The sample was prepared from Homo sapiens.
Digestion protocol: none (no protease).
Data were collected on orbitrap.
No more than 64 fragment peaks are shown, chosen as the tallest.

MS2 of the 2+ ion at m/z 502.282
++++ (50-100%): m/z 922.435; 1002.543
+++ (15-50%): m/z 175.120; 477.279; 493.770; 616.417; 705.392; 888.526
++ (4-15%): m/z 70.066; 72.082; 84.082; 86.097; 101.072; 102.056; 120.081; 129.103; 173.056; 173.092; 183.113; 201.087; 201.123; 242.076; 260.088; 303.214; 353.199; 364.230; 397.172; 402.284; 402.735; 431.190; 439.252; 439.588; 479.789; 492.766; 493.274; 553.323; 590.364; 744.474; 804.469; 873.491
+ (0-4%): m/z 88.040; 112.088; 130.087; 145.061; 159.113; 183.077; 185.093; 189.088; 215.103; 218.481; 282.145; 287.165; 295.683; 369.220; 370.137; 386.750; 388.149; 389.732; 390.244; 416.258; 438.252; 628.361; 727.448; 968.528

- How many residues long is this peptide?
  Length: 9 residues.

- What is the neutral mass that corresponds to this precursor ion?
  M = (m/z − 1.00728) × 2 = 1002.549 Da.

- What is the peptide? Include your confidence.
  {"DGSQLTVKR": 0.99}

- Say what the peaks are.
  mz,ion
72.082,immonium V
84.082,immonium K-NH3
86.097,immonium L/I
88.040,a(1)
101.072,immonium Q
112.088,immonium R-NH3
145.061,a(2)
173.056,b(2)
175.120,y(1)
242.076,b(3)-H2O
260.088,b(3)
303.214,y(2)
364.230,y(6)-NH3++
370.137,b(4)-H2O
388.149,b(4)
402.284,y(3)
416.258,y(7)++
493.274,parent-H2O++
493.770,parent-NH3++
616.417,y(5)
727.448,y(6)-NH3
744.474,y(6)
888.526,y(8)

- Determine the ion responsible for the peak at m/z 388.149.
  m/z 388.149 = b(4); the first 4 residues (DGSQ), charge 1+.